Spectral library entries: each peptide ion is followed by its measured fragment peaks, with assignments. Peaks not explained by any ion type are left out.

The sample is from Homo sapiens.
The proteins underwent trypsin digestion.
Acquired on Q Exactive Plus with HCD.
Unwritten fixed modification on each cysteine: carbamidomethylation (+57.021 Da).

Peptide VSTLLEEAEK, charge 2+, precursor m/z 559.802
129.10:93 y1-H2O|130.09:10 y1-NH3|147.11:21 y1|159.11:37 a2|187.11:39 b2|270.15:29 b3-H2O|288.16:7 b3|457.75:16 y8-H2O^2+|
476.23:14 y4|605.27:43 y5|718.36:100 y6|831.45:45 y7|932.49:57 y8|1019.53:59 y9
Assignment confidence: secure

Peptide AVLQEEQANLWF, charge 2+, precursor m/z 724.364
120.08:12 immonium F|143.12:8 a2|159.09:100 immonium W|166.09:9 y1|171.11:8 b2|186.09:2 int. AN|228.14:1 int. NL|242.15:7 int. LQ|
258.11:3 int. QE|272.18:3 int. LW-CO|284.20:4 b3|299.17:2 int. ANL|300.17:4 int. LW|314.15:2 int. QAN|352.17:15 y2|369.14:2 int. QEE-H2O|
371.19:3 int. LQE|387.15:3 int. QEE|412.26:2 b4|427.23:2 int. QANL|500.24:2 int. LQEE|541.30:4 b5|670.34:5 b6|798.40:8 b7|
852.42:2 b8-NH3|869.44:9 b8|955.48:2 a9|966.46:4 b9-NH3|983.48:15 b9|1078.56:2 b10-H2O|1079.54:4 b10-NH3|1096.56:24 b10
Assignment confidence: secure